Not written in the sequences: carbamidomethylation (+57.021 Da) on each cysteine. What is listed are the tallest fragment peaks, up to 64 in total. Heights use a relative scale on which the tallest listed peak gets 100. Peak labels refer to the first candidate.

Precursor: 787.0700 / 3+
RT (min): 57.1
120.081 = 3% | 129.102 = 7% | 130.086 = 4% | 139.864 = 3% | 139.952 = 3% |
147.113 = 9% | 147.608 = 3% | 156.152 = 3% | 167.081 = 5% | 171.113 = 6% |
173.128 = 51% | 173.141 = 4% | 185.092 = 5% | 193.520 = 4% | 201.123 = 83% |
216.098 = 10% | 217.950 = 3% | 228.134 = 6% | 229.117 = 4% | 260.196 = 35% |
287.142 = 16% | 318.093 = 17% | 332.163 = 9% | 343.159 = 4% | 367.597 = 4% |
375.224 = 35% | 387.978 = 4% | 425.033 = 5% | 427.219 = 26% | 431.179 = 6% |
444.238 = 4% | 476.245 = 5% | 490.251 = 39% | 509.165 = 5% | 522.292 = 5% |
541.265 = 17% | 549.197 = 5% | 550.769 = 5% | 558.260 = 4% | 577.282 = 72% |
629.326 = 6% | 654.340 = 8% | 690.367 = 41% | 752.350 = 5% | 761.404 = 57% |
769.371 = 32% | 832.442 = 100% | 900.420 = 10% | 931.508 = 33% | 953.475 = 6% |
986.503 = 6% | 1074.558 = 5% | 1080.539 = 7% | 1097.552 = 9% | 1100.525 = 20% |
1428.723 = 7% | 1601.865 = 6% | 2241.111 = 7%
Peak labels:
147.113 → y1 +K
260.196 → y2 +L
375.224 → y3 +D
490.251 → y4 +N[Deamidated]
577.282 → y5 +S
690.367 → y6 +I
761.404 → y7 +A
832.442 → y8 +A
931.508 → y9 +V
201.123 → b2 +SL
332.163 → b3 +M
629.326 → b6 +PSL
1100.525 → b10
129.102 → y1-H2O
130.086 → y1-NH3
173.128 → a2
167.081 → int(PS-H2O)
171.113 → int(VA)
185.092 → int(PS)
216.098 → int(SQ)
228.134 → int(NL)
229.117 → int(LD)
318.093 → int(SN[Deamidated]D)
343.159 → int(NLD)
427.219 → int(PSLE)
431.179 → int(ISN[Deamidated]D)
541.265 → int(PSLEN)
First choice: SLMPSLENLDLSQVAAISN[Deamidated]DLK
ID confidence: highly likely
Modifications: deamidation on N19
Theoretical neutral mass: 2358.1988 Da
Error: -4.5 ppm
Intensity explained: 78%
From protein: Neurofilament light polypeptide (NEFL, P07196)

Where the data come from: This one is from Homo sapiens. Which fragmentation method? HCD.